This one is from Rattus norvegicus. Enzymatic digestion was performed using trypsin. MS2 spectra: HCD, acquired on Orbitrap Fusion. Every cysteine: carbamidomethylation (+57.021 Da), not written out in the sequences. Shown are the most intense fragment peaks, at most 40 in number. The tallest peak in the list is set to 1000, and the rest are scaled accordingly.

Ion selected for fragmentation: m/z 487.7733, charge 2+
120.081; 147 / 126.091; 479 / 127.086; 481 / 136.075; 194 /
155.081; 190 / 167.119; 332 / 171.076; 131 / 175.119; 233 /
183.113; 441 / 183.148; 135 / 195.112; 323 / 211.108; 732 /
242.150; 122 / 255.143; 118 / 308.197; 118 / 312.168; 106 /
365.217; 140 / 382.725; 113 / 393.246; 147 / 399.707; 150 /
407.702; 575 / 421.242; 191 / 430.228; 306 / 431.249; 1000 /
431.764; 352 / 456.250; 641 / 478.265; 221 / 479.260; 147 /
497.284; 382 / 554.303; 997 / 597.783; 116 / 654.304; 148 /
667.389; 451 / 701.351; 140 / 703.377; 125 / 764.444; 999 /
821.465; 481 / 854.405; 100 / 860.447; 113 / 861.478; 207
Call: [Gln->pyro-Glu]-QVAVPQPPR, probability 80%
Identified fragments:
y1: 175.119
y4: 497.284
y7: 764.444
y7++: 382.725
b2: 211.108
b5: 478.265
b7: 703.377
y2-NH3: 255.143
a2: 183.113
parent-NH3++: 479.260